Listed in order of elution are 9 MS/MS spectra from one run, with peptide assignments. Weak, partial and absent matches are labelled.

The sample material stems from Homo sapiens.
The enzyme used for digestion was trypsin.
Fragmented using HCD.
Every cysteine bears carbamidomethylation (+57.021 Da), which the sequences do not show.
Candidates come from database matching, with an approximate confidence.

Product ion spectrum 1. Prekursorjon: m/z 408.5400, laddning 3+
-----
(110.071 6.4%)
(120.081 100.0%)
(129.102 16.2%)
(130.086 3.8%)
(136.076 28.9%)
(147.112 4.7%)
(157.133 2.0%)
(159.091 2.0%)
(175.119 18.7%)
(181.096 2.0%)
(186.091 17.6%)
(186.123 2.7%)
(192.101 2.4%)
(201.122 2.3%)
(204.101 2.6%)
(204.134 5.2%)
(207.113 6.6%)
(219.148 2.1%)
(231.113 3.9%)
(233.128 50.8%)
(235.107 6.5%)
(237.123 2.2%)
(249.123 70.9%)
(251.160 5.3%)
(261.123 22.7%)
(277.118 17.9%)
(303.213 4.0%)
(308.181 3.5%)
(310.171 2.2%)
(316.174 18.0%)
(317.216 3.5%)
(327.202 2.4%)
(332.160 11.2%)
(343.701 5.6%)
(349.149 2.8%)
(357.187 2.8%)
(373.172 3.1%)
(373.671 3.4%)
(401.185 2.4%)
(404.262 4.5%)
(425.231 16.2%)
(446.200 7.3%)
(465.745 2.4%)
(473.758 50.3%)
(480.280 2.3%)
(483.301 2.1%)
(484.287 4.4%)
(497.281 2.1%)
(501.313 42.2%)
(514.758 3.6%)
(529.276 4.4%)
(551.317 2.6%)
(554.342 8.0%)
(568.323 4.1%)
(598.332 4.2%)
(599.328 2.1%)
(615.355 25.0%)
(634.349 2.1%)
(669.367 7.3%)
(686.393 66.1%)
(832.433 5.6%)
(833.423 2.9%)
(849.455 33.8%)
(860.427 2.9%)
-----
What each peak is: 175.12 -> y1 +R, 303.21 -> y2 +K, 404.26 -> y3 +T, 501.31 -> y4 +P, 251.16 -> y4^2, 615.36 -> y5 +N, 308.18 -> y5^2, 686.39 -> y6 +A, 343.70 -> y6^2, 849.46 -> y7 +Y, 425.23 -> y7^2, 473.76 -> y8^2 +P, 316.17 -> y8^3, 277.12 -> b2 +FE, 483.30 -> y4-H2O, 484.29 -> y4-NH3, 598.33 -> y5-NH3, 669.37 -> y6-NH3, 832.43 -> y7-NH3, 529.28 -> y9-H2O^2, 249.12 -> a2, 207.11 -> internal-YA-CO, 233.13 -> internal-PY-CO, 235.11 -> internal-YA, 261.12 -> internal-PY, 327.20 -> internal-PTK, 332.16 -> internal-PYA, 349.15 -> internal-YAN, 446.20 -> internal-PYAN, 120.08 -> immonium F, 136.08 -> immonium Y
Candidate: FEPYANPTKR via the M+1 peak
Chance of being right: 90%
Next best: none close
Calculated monoisotopic mass: 1221.6142 Da
Source protein: Heterogeneous nuclear ribonucleoprotein M (HNRNPM, P52272)
Taxon: Homo sapiens

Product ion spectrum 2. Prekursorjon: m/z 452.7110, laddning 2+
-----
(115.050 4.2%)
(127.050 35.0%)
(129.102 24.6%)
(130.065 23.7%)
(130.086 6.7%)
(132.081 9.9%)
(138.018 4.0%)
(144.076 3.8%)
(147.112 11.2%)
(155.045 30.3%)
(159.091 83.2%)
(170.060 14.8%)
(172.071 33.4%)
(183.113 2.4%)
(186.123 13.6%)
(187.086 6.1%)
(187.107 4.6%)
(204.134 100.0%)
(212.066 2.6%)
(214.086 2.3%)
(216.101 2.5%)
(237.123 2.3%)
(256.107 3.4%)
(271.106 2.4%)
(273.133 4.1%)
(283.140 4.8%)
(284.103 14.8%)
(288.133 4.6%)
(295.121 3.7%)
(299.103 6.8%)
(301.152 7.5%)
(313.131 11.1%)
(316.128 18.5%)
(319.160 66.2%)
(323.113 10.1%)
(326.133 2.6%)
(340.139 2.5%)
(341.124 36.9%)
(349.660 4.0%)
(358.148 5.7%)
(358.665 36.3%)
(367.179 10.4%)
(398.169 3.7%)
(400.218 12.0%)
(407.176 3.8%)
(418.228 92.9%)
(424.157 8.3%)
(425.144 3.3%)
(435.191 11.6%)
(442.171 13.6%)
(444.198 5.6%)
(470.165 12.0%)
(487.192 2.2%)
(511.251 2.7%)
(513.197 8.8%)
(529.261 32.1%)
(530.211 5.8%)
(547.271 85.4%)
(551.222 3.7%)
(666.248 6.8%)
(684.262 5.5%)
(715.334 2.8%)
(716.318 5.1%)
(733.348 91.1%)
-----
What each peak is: 147.11 -> y1 +K, 204.13 -> y2 +G, 319.16 -> y3 +N(+0.98), 418.23 -> y4 +V, 547.27 -> y5 +E, 733.35 -> y6 +W, 367.18 -> y6^2, 172.07 -> b2 +GN, 358.15 -> b3 +W, 487.19 -> b4 +E, 129.10 -> y1-H2O, 130.09 -> y1-NH3, 186.12 -> y2-H2O, 187.11 -> y2-NH3, 301.15 -> y3-H2O, 400.22 -> y4-H2O, 529.26 -> y5-H2O, 715.33 -> y6-H2O, 716.32 -> y6-NH3, 358.67 -> y6-NH3^2, 155.05 -> b2-NH3, 340.14 -> b3-H2O, 341.12 -> b3-NH3, 470.17 -> b4-NH3, 684.26 -> b6-NH3, 144.08 -> a2, 444.20 -> parent-NH3^2, 288.13 -> internal-WE-CO, 316.13 -> internal-WE, 159.09 -> immonium W
Candidate: GNWEVN(+0.98)GK
Chance of being right: 99%
Next best: none close
Calculated monoisotopic mass: 903.4086 Da

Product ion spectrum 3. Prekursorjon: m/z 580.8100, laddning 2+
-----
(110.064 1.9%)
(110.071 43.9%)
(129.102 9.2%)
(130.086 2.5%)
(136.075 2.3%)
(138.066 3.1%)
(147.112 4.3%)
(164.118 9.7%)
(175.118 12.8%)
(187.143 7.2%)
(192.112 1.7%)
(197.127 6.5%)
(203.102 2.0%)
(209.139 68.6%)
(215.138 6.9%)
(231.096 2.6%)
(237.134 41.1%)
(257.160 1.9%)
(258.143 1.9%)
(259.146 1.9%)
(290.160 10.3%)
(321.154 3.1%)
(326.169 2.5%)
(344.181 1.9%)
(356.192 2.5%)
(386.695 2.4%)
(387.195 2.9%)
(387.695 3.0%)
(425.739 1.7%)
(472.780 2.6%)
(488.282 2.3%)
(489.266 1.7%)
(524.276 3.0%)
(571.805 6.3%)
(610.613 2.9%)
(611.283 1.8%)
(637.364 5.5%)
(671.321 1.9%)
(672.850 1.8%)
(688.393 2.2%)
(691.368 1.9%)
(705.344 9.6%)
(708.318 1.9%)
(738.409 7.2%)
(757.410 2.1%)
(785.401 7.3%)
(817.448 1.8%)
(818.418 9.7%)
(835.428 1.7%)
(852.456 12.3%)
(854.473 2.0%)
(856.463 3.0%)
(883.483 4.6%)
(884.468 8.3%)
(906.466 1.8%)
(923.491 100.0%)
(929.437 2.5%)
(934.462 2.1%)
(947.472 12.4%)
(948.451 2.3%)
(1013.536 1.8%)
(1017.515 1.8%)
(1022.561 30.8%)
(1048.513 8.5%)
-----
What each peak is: 175.12 -> y1 +R, 524.28 -> y4 +SVY, 637.36 -> y5 +L, 738.41 -> y6 +T, 852.46 -> y7 +N, 923.49 -> y8 +A, 1022.56 -> y9 +V, 237.13 -> b2 +HV, 321.15 -> y2-NH3, 835.43 -> y7-NH3, 906.47 -> y8-NH3, 290.16 -> b3-H2O, 209.14 -> a2, 571.81 -> parent-NH3^2, 187.14 -> internal-TL-CO, 197.13 -> internal-TL-H2O, 215.14 -> internal-TL, 110.07 -> immonium H, 136.08 -> immonium Y
Candidate: HVANTLSVYR via the M+1 peak
Chance of being right: 90%
Next best: none close
Calculated monoisotopic mass: 1158.6146 Da
Source protein: GPI-anchor transamidase (PIGK, Q92643)
Taxon: Homo sapiens

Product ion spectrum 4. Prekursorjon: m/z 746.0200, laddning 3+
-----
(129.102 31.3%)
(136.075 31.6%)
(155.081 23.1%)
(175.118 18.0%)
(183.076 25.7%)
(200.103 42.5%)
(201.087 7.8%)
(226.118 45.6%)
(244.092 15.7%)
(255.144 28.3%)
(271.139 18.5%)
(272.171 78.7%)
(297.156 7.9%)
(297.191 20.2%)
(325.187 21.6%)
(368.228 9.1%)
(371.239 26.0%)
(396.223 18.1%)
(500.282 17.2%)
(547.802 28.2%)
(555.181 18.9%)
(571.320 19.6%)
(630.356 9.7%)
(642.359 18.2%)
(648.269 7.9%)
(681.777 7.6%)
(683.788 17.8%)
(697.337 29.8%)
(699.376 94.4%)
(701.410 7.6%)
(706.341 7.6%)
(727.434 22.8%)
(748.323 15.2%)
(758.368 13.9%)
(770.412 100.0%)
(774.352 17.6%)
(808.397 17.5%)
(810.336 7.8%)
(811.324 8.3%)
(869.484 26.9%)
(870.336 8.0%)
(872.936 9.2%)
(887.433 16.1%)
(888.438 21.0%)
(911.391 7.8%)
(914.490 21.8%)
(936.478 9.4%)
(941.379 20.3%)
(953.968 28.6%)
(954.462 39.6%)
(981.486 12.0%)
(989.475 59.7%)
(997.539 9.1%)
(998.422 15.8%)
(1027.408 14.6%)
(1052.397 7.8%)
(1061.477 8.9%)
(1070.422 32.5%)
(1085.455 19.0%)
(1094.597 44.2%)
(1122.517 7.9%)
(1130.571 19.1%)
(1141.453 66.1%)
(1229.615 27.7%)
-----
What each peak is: 175.12 -> y1 +R, 272.17 -> y2 +P, 371.24 -> y3 +V, 500.28 -> y4 +E, 571.32 -> y5 +A, 642.36 -> y6 +A, 699.38 -> y7 +G, 770.41 -> y8 +A, 869.48 -> y9 +V, 997.54 -> y11 +GA, 1094.60 -> y12 +P, 547.80 -> y12^2, 870.34 -> b8, 941.38 -> b9 +A, 1070.42 -> b10 +E, 1141.45 -> b11 +A, 648.27 -> b13^2 +PG, 683.79 -> b14^2 +A, 255.14 -> y2-NH3, 1052.40 -> b10-H2O, 155.08 -> internal-PG, 183.08 -> internal-EA-H2O, 200.10 -> internal-AGA, 201.09 -> internal-EA, 226.12 -> internal-APG, 271.14 -> internal-AGAA, 297.16 -> internal-APGA, 325.19 -> internal-PGAV, 396.22 -> internal-PGAVA
Candidate: EMAHGSQEAEAPGAVAGAAEVPR via the M+1 peak
Chance of being right: 90%
Next best: none close
Calculated monoisotopic mass: 2234.0386 Da
Source protein: NudC domain-containing protein 3 (NUDCD3, Q8IVD9)
Taxon: Homo sapiens

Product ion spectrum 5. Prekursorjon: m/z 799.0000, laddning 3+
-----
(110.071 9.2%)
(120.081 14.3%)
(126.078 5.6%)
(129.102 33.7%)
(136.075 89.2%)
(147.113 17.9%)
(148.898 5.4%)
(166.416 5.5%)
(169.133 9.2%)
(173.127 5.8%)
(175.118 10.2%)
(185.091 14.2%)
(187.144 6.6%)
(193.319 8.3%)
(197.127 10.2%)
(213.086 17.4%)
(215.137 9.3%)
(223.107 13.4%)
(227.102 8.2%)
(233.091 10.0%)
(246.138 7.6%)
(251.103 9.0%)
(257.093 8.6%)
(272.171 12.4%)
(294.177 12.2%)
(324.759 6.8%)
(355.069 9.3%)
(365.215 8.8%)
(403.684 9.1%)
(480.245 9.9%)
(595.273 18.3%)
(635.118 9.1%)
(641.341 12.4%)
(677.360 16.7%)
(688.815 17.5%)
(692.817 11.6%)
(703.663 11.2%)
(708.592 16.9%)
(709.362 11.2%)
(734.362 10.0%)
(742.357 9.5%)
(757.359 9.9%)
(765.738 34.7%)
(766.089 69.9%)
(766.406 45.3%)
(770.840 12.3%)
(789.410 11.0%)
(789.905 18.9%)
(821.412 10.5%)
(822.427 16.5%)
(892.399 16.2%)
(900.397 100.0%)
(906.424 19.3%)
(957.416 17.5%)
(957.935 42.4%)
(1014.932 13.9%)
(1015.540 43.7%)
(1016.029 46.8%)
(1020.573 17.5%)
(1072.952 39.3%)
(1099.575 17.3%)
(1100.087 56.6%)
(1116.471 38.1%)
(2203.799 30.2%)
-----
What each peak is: 175.12 -> y1 +R, 272.17 -> y2 +P, 821.41 -> y6, 688.82 -> y10^2, 900.40 -> y13^2 +PYY, 957.94 -> y14^2 +N(+0.98), 1072.95 -> y16^2 +DD, 1116.47 -> y17^2 +S, 251.10 -> b2 +YS, 233.09 -> b2-H2O, 2203.80 -> b17-NH3, 223.11 -> a2, 136.08 -> immonium Y
Candidate: YSDDN(+0.98)PYYNYYDTYERPR
Chance of being right: 85%
Next best: none close
Calculated monoisotopic mass: 2393.9713 Da
Source protein: Protein-lysine 6-oxidase (LOX, P28300)
Taxon: Homo sapiens

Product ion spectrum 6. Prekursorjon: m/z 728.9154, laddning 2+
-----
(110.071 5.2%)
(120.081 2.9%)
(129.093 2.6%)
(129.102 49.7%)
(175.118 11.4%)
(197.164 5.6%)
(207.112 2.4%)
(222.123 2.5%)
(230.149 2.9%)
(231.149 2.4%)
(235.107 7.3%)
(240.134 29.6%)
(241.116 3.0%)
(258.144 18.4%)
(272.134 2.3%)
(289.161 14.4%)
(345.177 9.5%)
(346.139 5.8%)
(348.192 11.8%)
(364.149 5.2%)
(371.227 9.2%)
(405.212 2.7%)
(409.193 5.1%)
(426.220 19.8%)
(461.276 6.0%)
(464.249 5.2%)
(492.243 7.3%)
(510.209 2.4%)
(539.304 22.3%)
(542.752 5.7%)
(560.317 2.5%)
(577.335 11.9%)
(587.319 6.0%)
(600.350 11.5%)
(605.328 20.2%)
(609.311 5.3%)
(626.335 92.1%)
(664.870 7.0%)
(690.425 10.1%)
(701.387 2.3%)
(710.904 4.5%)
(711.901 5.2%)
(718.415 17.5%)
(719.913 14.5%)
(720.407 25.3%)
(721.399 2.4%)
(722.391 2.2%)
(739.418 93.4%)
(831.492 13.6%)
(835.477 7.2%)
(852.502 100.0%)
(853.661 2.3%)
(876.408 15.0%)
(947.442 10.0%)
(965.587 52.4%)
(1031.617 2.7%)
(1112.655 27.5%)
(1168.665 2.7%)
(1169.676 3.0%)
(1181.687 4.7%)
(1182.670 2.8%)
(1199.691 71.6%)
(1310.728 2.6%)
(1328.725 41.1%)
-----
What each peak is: 175.12 -> y1 +R, 289.16 -> y2 +N, 426.22 -> y3 +H, 539.30 -> y4 +L, 626.34 -> y5 +S, 739.42 -> y6 +L, 852.50 -> y7 +L, 965.59 -> y8 +L, 1112.66 -> y9 +F, 1199.69 -> y10 +S, 600.35 -> y10^2, 1328.73 -> y11 +E, 664.87 -> y11^2, 258.14 -> b2 +KE, 345.18 -> b3 +S, 492.24 -> b4 +F, 605.33 -> b5 +L, 718.42 -> b6 +L, 831.49 -> b7 +L, 1031.62 -> b9 +SL, 1168.67 -> b10 +H, 272.13 -> y2-NH3, 409.19 -> y3-NH3, 609.31 -> y5-NH3, 722.39 -> y6-NH3, 835.48 -> y7-NH3, 1181.69 -> y10-H2O, 1182.67 -> y10-NH3, 1310.73 -> y11-H2O, 240.13 -> b2-H2O, 241.12 -> b2-NH3, 587.32 -> b5-H2O, 701.39 -> b6-NH3, 230.15 -> a2, 464.25 -> a4, 577.34 -> a5, 719.91 -> parent-H2O^2, 720.41 -> parent-NH3^2, 207.11 -> internal-SF-CO, 235.11 -> internal-SF, 346.14 -> internal-ESF-H2O, 348.19 -> internal-SFL, 364.15 -> internal-ESF, 461.28 -> internal-SFLL, 110.07 -> immonium H, 120.08 -> immonium F, 1169.68 -> b10 13C
Candidate: KESFLLLSLHNR
Chance of being right: 99%
Next best: none close
Calculated monoisotopic mass: 1455.8198 Da

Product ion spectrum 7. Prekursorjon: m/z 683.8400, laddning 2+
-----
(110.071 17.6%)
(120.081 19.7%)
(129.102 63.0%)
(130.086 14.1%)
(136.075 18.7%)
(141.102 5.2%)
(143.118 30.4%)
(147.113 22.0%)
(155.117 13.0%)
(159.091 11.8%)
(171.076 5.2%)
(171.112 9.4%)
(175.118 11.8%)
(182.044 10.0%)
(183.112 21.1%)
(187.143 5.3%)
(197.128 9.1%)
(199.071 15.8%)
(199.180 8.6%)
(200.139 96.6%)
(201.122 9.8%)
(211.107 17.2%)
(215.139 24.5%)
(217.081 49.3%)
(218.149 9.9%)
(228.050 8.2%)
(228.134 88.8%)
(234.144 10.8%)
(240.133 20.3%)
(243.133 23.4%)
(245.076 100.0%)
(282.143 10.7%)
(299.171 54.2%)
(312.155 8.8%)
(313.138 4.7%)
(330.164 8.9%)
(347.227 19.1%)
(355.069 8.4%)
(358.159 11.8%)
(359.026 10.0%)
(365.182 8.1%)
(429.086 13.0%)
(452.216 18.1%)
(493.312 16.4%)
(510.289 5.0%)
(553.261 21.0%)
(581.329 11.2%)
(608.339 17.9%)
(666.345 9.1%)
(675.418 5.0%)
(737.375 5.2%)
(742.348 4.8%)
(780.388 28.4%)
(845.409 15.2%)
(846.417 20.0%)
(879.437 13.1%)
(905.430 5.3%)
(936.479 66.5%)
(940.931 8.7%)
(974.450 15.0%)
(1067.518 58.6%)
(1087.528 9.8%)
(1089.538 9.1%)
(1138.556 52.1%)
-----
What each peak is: 147.11 -> y1 +K, 234.14 -> y2 +S, 365.18 -> y3 +M, 452.22 -> y4 +S, 553.26 -> y5 +T, 666.35 -> y6 +L, 780.39 -> y7 +N, 936.48 -> y9 +GV, 1067.52 -> y10 +M, 1138.56 -> y11 +A, 228.13 -> b2 +NL, 299.17 -> b3 +A, 129.10 -> y1-H2O, 130.09 -> y1-NH3, 211.11 -> b2-NH3, 282.14 -> b3-NH3, 200.14 -> a2, 187.14 -> internal-LT-CO, 197.13 -> internal-LT-H2O, 215.14 -> internal-LT
Candidate: NLAMGVNLTSMSK via the M+1 peak
Chance of being right: 90%
Next best: none close
Calculated monoisotopic mass: 1364.6792 Da
Source protein: Proliferating cell nuclear antigen (PCNA, P12004)
Taxon: Homo sapiens

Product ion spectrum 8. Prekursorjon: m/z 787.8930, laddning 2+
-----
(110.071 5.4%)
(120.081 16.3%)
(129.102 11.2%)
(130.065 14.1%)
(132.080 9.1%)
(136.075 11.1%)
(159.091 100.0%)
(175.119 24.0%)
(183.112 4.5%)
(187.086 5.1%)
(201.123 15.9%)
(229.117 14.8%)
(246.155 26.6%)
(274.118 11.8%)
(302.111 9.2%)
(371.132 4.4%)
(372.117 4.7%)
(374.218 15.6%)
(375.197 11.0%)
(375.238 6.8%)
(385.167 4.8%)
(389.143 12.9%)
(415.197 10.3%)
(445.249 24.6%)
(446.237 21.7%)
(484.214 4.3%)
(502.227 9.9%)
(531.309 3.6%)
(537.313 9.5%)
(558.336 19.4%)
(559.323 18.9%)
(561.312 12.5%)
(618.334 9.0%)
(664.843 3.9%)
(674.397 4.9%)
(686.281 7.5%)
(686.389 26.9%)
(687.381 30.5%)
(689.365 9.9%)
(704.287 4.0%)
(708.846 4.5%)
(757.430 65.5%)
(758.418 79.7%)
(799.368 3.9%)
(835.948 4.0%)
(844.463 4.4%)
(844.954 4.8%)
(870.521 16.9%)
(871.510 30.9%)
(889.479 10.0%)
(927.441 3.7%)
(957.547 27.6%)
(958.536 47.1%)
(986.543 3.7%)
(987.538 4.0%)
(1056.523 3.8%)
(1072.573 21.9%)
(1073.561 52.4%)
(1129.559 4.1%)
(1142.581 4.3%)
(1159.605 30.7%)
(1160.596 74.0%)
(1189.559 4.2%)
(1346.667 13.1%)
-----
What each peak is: 175.12 -> y1 +R, 246.16 -> y2 +A, 375.20 -> y3 +Q(+0.98), 446.24 -> y4 +A, 559.32 -> y5 +L, 687.38 -> y6 +Q, 758.42 -> y7 +A, 871.51 -> y8 +L, 958.54 -> y9 +S, 1073.56 -> y10 +D, 1160.60 -> y11 +S, 1346.67 -> y12 +W, 229.12 -> b2 +LD, 415.20 -> b3 +W, 502.23 -> b4 +S, 704.29 -> b6 +DS, 1129.56 -> b10, 1056.52 -> y10-NH3, 1142.58 -> y11-H2O, 664.84 -> y12-H2O^2, 484.21 -> b4-H2O, 686.28 -> b6-H2O, 799.37 -> b7-H2O, 201.12 -> a2, 274.12 -> internal-WS, 159.09 -> immonium W
Candidate: LDWSDSLAQLAQ(+0.98)AR
Chance of being right: 70%
Next best: LDWSDSLAQ(+0.98)LAQAR, probability 30%

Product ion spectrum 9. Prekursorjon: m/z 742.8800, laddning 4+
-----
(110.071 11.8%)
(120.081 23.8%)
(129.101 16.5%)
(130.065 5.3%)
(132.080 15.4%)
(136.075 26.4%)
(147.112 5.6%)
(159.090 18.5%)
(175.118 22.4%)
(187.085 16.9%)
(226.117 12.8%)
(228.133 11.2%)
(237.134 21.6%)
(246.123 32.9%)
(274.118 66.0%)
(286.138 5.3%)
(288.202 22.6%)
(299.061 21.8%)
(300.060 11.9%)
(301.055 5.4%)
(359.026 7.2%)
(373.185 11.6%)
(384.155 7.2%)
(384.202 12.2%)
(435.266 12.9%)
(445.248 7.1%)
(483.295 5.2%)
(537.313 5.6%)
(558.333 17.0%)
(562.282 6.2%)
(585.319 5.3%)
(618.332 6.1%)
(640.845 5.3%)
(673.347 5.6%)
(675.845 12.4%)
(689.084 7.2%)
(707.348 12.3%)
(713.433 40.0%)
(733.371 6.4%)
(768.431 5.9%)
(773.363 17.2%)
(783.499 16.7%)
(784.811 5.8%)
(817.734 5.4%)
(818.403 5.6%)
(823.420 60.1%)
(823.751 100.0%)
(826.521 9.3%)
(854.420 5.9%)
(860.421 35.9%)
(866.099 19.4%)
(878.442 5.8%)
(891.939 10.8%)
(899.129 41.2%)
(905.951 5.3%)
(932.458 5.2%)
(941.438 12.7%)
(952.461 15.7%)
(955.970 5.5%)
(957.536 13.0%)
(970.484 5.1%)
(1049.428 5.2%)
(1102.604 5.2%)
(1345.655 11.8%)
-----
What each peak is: 175.12 -> y1 +R, 445.25 -> y4 +AQA, 558.33 -> y5 +L, 957.54 -> y9, 673.35 -> y12^2 +WSD, 823.42 -> y22^3, 866.10 -> y23^3 +Q, 899.13 -> y24^3 +V, 274.12 -> b2 +SW, 373.19 -> b3 +V, 952.46 -> b9, 246.12 -> a2, 159.09 -> immonium W, 823.75 -> y22^3 13C
Candidate: SWVQPPAADMRRLDWSDSLAQLAQAR
Chance of being right: 90%
Next best: none close
Calculated monoisotopic mass: 2967.4774 Da